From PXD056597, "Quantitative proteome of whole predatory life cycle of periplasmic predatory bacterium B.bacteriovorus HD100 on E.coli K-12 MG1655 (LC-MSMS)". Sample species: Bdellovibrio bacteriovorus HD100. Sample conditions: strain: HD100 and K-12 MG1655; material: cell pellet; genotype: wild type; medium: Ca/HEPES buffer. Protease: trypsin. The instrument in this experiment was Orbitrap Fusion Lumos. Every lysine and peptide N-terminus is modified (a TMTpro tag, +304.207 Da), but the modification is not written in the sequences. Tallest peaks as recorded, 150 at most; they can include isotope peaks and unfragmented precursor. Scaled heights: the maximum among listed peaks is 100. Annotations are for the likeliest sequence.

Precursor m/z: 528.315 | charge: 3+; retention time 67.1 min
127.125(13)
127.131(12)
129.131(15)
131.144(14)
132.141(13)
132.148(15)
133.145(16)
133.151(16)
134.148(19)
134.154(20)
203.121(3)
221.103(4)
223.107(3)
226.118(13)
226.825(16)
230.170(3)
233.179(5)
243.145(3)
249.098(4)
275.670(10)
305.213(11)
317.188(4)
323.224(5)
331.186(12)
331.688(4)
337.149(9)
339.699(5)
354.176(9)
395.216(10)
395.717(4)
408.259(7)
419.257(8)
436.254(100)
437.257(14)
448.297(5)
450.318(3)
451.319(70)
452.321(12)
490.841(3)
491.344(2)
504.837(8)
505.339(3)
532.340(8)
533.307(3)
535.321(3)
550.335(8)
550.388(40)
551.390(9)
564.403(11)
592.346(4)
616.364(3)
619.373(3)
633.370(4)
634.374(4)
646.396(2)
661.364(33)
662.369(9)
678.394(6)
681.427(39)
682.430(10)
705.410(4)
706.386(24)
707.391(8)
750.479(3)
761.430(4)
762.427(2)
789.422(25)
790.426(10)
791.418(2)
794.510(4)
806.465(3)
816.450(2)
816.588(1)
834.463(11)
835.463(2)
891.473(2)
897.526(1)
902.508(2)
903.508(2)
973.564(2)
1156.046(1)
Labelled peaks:
451.319,y(1) +K
550.388,y(2) +V
681.427,y(3) +M
794.510,y(4) +I
436.254,b(1) +M
533.307,b(2) +P
661.364,b(3) +Q
789.422,b(4) +Q
902.508,b(5) +I
408.259,a(1)
633.370,a(3)
761.430,a(4)
226.118,int PQ
354.176,int PQQ
305.213,whole tag
127.125,tag reporter
127.131,tag reporter
129.131,tag reporter
131.144,tag reporter
132.141,tag reporter
132.148,tag reporter
133.145,tag reporter
133.151,tag reporter
134.148,tag reporter
134.154,tag reporter
437.257,b(1) isotope
452.321,y(1) isotope
551.390,y(2) isotope
662.369,b(3) isotope
682.430,y(3) isotope
762.427,a(4) isotope
790.426,b(4) isotope
903.508,b(5) isotope
Best match: MPQQIMVK
Confidence: 99%
Competing matches: none
Theoretical neutral mass: 1581.9232 Da
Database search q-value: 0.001
Observed mass: 1581.923 Da